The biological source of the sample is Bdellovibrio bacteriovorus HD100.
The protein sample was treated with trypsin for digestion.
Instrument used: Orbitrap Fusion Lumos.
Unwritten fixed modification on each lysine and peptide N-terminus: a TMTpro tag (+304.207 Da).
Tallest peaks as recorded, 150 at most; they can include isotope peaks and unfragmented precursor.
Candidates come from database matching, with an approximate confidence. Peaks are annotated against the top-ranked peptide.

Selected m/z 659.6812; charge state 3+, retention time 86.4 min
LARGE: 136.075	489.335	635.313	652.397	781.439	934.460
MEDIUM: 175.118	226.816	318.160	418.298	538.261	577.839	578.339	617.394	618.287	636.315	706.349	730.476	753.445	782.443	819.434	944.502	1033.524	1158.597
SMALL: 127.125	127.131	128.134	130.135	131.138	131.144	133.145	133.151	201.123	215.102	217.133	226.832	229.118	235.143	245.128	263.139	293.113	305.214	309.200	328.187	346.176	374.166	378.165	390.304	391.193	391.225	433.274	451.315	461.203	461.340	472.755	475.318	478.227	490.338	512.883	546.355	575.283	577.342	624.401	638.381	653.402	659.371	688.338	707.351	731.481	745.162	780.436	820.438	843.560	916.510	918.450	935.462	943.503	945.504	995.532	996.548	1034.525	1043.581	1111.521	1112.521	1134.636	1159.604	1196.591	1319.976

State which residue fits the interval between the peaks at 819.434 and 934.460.
Subtraction gives 115.026, which matches the residue mass of aspartate (D) (115.027).

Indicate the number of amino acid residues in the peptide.
Residue count: 14.

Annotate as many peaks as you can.
reporter	127.125
reporter	127.131
reporter	128.134
reporter	130.135
reporter	131.138
reporter	131.144
reporter	133.145
reporter	133.151
Imm-Y	136.075
y1	175.118
internal DL-CO	201.123
internal VD	215.102
internal PF-CO	217.133
internal DL	229.118
internal YV-CO	235.143
internal PF	245.128
internal YV	263.139
internal YE	293.113
whole tag	305.214
y5²⁺	318.160
internal VDL	328.187
internal PFT	346.176
y3-NH3	374.166
internal YVD	378.165
a1	390.304
y3	391.193
b1	418.298
internal PFTD	461.203
a2	461.340
b2	489.335
b2 M+1	490.338
y4	538.261
y5-NH3	618.287
a3	624.401
y5	635.313
y5 M+1	636.315
b3	652.397
b3 M+1	653.402
y6-H2O	688.338
y6	706.349
y6 M+1	707.351
a4	753.445
b4	781.439
b4 M+1	782.443
y7	819.434
y7 M+1	820.438
a5	916.510
y8	934.460
y8 M+1	935.462
b5	944.502
b5 M+1	945.504
y9	1033.524
y9 M+1	1034.525
b7	1158.597
b7 M+1	1159.604
y10	1196.591

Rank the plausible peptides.
LAYEYVDLAPFTDR 99%

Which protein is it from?
Gene product involved in ubiquinone production (aarF, Q6MQN8), residues 293 to 306.